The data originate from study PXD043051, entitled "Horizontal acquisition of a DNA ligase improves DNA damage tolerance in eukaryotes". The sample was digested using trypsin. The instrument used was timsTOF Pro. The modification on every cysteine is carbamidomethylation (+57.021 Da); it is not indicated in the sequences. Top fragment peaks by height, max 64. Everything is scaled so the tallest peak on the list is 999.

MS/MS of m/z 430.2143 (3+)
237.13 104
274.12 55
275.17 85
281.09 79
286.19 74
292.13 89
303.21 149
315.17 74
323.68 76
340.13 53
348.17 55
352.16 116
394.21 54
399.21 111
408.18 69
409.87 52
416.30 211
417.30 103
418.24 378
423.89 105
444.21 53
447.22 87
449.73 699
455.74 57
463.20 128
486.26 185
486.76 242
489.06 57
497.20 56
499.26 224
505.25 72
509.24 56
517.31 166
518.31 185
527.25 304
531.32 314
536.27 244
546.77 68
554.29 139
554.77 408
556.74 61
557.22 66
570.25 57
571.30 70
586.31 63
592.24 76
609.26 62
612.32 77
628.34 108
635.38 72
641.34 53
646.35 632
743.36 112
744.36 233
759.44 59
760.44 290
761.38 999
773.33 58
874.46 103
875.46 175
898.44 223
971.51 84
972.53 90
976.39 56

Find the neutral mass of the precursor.
1287.621 Da, obtained as 3 × (m/z − 1.00728).

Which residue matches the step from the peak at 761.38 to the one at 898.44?
It works out to 137.06, which fits histidine (H) (residue mass 137.06).

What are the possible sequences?
YQVHDEVKDR
Est. probability: 98%
Other possibilities: n/a

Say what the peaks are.
418.24 y3; 517.31 y4; 646.35 y5; 323.68 y5(2+); 761.38 y6; 898.44 y7; 449.73 y7(2+); 499.26 y8(2+); 292.13 b2; 628.34 y5-18; 315.17 y5-17(2+); 743.36 y6-18; 744.36 y6-17; 554.29 y9-18(2+); 554.77 y9-17(2+); 274.12 b2-18; 237.13 internal-VH; 352.16 internal-VHD

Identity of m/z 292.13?
Peak m/z 292.13 -> b2: the first 2 residues (YQ), charge 1+.